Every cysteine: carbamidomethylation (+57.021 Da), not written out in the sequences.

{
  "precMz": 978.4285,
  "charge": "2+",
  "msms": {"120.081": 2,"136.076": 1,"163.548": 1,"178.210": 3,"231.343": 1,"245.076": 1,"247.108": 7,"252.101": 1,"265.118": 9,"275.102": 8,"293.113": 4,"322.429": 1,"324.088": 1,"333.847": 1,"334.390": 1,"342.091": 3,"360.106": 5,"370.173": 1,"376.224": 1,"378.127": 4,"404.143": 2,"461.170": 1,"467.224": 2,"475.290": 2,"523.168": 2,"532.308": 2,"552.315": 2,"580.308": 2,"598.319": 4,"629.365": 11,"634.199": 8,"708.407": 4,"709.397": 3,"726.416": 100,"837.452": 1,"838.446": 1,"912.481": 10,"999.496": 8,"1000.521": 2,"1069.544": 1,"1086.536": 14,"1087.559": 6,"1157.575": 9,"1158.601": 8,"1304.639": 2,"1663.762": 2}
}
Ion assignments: 726.416 y7, 1086.536 y11, 629.365 y6, 912.481 y9, 265.118 a2, 1157.575 y12, 999.496 y10, 275.102 b2-H2O, 634.199 b5-H2O, 360.106 int(EDD), 293.113 b2, 378.127 int(DDF), 708.407 y7-H2O, 342.091 int(EDD-H2O), 709.397 y7-NH3, 120.081 imm. F, 404.143 b3-H2O, 1304.639 y13, 580.308 int(PPGSQL), 475.290 y4, 532.308 y5, 467.224 int(PPGSQ), 523.168 int(YEDD), 1663.762 y16, 838.446 y8-NH3, 837.452 y8-H2O, 370.173 int(PGSQ), 245.076 int(ED), 136.076 imm. Y
Top hit: EYEDDFASSGEPPGSQLK
Estimated confidence: very strong
Molecular formula: C84H122N20O34 | Error: -0.4 ppm | Backbone bonds with an ion: 10 of 17 | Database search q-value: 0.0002 | Protein match: THO complex subunit 2 (LOC113508377, A0A7E5X1X0) | Location: 741-758 | Precursor neutral mass: 1954.842 Da

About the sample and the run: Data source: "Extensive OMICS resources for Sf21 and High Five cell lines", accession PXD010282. Species listed for the study: Spodoptera frugiperda and Trichoplusia ni. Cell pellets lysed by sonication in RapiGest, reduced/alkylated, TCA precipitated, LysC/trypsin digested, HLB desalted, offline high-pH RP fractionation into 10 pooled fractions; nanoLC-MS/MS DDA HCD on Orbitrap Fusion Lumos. Conditions of this sample: strain: High Five; material: cells; extract: tryptic peptides, high pH reversed-phase prefractionated; method: MaxQuant Andromeda peak list, HCD FTMS. Enzyme used for proteolysis: trypsin. Multiply charged fragments may be listed at their singly charged m/z, since the data were charge-deconvoluted.